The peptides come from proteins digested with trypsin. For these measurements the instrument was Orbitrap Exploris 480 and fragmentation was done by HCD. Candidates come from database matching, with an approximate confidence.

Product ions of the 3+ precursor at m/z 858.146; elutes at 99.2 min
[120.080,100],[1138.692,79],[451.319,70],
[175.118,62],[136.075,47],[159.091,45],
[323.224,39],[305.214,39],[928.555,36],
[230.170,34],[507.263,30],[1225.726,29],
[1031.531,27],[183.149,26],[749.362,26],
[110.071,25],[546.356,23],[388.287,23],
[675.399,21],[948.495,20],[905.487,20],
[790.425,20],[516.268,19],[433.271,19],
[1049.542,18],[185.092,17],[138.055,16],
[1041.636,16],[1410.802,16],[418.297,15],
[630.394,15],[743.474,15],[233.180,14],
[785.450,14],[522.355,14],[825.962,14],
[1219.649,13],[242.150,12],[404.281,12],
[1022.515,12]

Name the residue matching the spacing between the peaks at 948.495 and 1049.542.
The difference is 101.047, which corresponds to threonine (T), residue mass 101.048.

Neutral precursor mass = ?
Multiplying (m/z − 1.00728) by 3 gives a neutral mass of 2571.416 Da.

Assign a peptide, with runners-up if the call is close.
(tmtpro)-QLEN(deam)GTTLGQSPLGQIQLTIR (confidence 0.99)

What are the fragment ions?
175.118 y(1)
305.214 cleaved tag
433.271 b(1)
546.356 b(2)
630.394 y(5)
675.399 b(3)
743.474 y(6)
790.425 b(4)
928.555 y(8)
948.495 b(6)
1031.531 b(7)-H2O
1041.636 y(9)
1049.542 b(7)
1138.692 y(10)
1219.649 b(9)
1225.726 y(11)
1410.802 y(13)